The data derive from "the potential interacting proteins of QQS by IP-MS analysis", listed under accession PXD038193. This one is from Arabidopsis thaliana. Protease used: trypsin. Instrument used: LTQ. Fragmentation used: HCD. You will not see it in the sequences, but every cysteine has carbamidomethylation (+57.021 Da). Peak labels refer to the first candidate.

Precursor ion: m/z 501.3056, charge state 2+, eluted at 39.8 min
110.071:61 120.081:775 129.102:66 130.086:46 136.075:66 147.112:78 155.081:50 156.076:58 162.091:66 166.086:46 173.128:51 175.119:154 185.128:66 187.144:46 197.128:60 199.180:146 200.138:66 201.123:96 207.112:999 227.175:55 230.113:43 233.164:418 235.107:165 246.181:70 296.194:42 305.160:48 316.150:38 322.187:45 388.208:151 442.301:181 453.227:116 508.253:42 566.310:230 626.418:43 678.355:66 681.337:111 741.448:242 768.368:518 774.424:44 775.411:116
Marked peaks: 147.112 is y1; 246.181 is y2; 442.301 is y4; 626.418 is y6; 741.448 is y7; 129.102 is y1-H2O; 130.086 is y1-NH3; 233.164 is a2; 296.194 is int. PVV; 120.081 is imm. F
Assignment: FIDALPVVK [0.90]
Modified residues: none | Chemical formula: C49H80N10O12 | Mass error: +0.9 ppm | Share of listed intensity explained: 34% | Cleavages seen: 5 of 8 | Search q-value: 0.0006 | Neutral mass: 1000.597 Da | Termini: one end was not made by the enzyme | Residues the ladder does not order: F1-I2, A4-L5, P6-V7